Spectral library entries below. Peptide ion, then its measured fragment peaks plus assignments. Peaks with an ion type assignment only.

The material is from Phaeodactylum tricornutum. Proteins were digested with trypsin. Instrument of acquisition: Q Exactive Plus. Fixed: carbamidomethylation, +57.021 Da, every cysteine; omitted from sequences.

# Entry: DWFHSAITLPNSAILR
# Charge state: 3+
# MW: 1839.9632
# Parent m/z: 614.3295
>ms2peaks
159.091; 18.8 <Imm-W>
175.119; 40.0 <y1>
185.129; 5.1 <internal-AI>
187.144; 10.8 <internal-IT-CO>
197.128; 5.1 <internal-IT-H2O>
212.102; 13.7 <internal-PN>
215.139; 10.7 <internal-IT>
271.176; 4.4 <y2-NH3>
274.118; 5.2 <a2>
285.133; 4.2 <internal-FH>
288.203; 9.8 <y2>
302.112; 4.6 <b2>
370.170; 3.6 <internal-PNSA>
377.215; 10.2 <y7-NH3^2>
385.728; 28.4 <y7^2>
401.286; 5.7 <y3>
472.323; 5.6 <y4>
559.354; 25.8 <y5>
586.238; 16.2 <b4>
656.371; 9.7 <y6-NH3>
673.276; 6.3 <b5>
673.396; 38.6 <y6>
726.299; 13.8 <b6-H2O>
744.307; 17.9 <b6>
753.423; 12.3 <y7-NH3>
770.450; 100.0 <y7>
857.393; 13.9 <b7>
940.429; 33.6 <b8-H2O>
958.440; 4.1 <b8>
Chance of being right: 0.99

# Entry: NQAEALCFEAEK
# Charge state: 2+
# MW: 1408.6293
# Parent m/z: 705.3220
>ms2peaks
101.071; 45.1 <Imm-Q>
102.055; 42.4 <Imm-E>
120.081; 53.9 <Imm-F>
129.102; 100.0 <y1-H2O>
130.086; 27.9 <y1-NH3>
133.043; 16.2 <Imm-C(cam)>
147.113; 43.9 <y1>
226.082; 54.9 <b2-NH3>
243.110; 81.2 <b2>
258.144; 17.3 <y2-H2O>
297.118; 17.8 <b3-NH3>
314.144; 29.3 <b3>
347.194; 21.2 <y3>
476.234; 16.7 <y4>
623.304; 22.1 <y5>
783.332; 29.9 <y6>
896.415; 20.9 <y7>
967.455; 29.8 <y8>
1096.489; 27.0 <y9>
Chance of being right: 0.99

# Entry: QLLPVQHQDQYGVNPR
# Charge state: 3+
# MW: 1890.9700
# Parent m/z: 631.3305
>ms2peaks
136.075; 100.0 <Imm-Y>
158.092; 40.3 <y1-NH3>
175.118; 88.6 <y1>
214.154; 55.5 <a2>
224.138; 42.1 <b2-H2O>
242.149; 31.7 <b2>
255.145; 19.1 <y2-NH3>
272.172; 44.4 <y2>
325.186; 23.5 <internal-PVQ>
337.222; 18.8 <b3-H2O>
369.185; 17.6 <y3-NH3>
386.214; 30.0 <y3>
542.304; 48.0 <y5>
607.289; 36.5 <y10^2>
662.308; 28.1 <y11-H2O^2>
769.378; 35.5 <y13^2>
833.425; 38.3 <y7>
948.455; 38.0 <y8>
1076.511; 42.9 <y9>
1213.566; 28.2 <y10>
Chance of being right: 0.99

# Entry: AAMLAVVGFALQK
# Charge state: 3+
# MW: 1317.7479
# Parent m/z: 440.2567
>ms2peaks
101.071; 17.3 <Imm-Q>
104.053; 32.0 <Imm-M>
115.087; 34.0 <a2>
120.081; 100.0 <Imm-F>
129.102; 37.3 <y1-H2O>
130.086; 10.3 <y1-NH3>
143.081; 23.0 <b2>
147.112; 28.1 <y1>
157.097; 4.8 <internal-VG>
157.134; 16.4 <internal-LA-CO>
177.102; 45.0 <internal-GF-CO>
185.128; 18.6 <internal-LA>
203.084; 7.7 <internal-AM>
205.097; 29.1 <internal-GF>
217.136; 28.2 <internal-ML-CO>
219.112; 4.6 <internal-FA>
242.149; 21.5 <internal-LQ>
245.131; 18.9 <internal-ML>
256.166; 10.0 <internal-VVG>
257.160; 22.0 <y2-H2O>
258.143; 50.7 <y2-NH3>
274.121; 37.8 <b3>
275.171; 25.3 <y2>
276.134; 68.4 <internal-GFA>
284.196; 9.0 <internal-LAV>
313.187; 15.8 <internal-ALQ>
316.168; 34.2 <internal-AML>
327.202; 25.5 <internal-AVVG>
359.210; 6.2 <a4>
387.204; 31.0 <b4>
388.253; 32.9 <y3>
389.216; 19.9 <internal-GFAL>
430.247; 7.6 <a5>
458.242; 42.1 <b5>
459.296; 46.1 <y4>
606.359; 21.8 <y5>
663.380; 86.4 <y6>
762.449; 17.0 <y7>
Chance of being right: 0.99